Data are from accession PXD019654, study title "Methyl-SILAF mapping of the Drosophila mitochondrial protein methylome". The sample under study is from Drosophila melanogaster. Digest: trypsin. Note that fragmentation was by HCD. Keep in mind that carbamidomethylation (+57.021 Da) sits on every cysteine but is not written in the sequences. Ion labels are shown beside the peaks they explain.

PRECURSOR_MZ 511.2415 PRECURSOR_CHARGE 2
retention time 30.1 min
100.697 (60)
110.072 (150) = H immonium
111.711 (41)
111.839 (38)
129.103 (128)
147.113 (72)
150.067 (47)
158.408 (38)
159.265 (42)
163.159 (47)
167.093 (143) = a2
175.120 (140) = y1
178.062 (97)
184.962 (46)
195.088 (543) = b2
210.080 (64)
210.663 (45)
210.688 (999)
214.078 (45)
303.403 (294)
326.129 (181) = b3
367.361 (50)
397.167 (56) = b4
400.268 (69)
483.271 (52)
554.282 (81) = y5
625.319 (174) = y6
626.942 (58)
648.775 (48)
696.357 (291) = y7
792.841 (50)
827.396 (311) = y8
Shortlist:
* GHMAAAGNHR 99%
Modified residues: none
Elemental formula: C40H64N18O12S
Calculated monoisotopic mass: 1020.4672 Da
Error: +1.2 ppm
Intensity explained: 46%
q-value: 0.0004
Source protein: Endonuclease (EndoG, Q7JXB9)
Taxon: Drosophila melanogaster
Measured neutral mass: 1020.468 Da